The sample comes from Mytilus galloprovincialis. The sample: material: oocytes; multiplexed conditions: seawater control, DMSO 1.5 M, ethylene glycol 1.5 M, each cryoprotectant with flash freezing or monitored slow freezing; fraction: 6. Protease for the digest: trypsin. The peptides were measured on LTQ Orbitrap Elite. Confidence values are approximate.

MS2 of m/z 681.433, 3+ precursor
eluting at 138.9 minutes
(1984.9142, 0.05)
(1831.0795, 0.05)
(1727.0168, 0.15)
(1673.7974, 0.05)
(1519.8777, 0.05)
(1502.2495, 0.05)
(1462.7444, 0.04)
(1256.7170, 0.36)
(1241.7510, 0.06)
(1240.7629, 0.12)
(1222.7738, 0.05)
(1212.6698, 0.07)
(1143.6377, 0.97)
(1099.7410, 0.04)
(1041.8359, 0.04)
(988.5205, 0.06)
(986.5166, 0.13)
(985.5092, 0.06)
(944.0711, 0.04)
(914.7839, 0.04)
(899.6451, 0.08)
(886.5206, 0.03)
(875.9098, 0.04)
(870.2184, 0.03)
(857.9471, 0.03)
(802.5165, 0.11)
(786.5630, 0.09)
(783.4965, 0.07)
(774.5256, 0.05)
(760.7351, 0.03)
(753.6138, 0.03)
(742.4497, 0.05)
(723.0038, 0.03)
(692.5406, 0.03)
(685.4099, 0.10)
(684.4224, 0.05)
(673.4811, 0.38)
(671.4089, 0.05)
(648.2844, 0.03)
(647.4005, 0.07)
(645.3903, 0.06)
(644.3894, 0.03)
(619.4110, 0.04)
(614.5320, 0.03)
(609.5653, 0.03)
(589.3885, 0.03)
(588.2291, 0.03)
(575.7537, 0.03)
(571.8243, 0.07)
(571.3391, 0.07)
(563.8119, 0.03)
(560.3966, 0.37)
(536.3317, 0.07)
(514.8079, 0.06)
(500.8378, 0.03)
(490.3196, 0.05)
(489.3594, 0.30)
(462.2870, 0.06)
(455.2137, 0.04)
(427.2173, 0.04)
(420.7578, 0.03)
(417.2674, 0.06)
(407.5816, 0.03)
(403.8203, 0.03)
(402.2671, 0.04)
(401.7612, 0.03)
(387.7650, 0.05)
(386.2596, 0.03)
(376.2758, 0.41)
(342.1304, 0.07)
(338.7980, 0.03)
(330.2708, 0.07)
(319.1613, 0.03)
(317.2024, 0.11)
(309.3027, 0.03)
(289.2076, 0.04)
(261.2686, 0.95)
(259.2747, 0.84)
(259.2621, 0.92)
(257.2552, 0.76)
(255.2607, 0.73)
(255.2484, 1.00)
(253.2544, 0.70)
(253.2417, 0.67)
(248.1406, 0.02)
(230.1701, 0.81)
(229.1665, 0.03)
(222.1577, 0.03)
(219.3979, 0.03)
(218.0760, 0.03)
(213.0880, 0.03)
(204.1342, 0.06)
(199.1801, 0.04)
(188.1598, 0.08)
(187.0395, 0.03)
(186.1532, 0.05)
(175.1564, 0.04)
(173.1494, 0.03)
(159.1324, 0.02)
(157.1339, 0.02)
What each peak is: 376.2758 [y1]; 489.3594 [y2]; 560.3966 [y3]; 673.4811 [y4]; 786.5630 [y5]; 899.6451 [y6]; 1240.7629 [y9]; 317.2024 [b1]; 802.5165 [b3]; 401.7612 [b3++]; 514.8079 [b5++]; 1143.6377 [b6]; 1256.7170 [b7]; 685.4099 [b8++]; 1222.7738 [y9-H2O]; 563.8119 [b6-NH3++]; 289.2076 [a1]; 417.2674 [a2]; 774.5256 [a3]; 342.1304 [internal-PED]; 455.2137 [internal-PEDL]; 230.1701 [intact tag]
Putative peptide: (tmt)-SQK(tmt)PEDLILALK(tmt)
Confidence in the match: 99%
Chemical formula: C85[13C]12H167N18[15N]3O25
Calculated monoisotopic mass: 2041.2756 Da
Bonds covered: 9 of 11
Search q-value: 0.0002
Protein match: Vitellogenin (MGAL_10B083961, A0A8B6F3S5)
Organism: Mytilus galloprovincialis
Precursor neutral mass: 2041.277 Da
Order not shown by the fragments: Q2-K3, P4-E5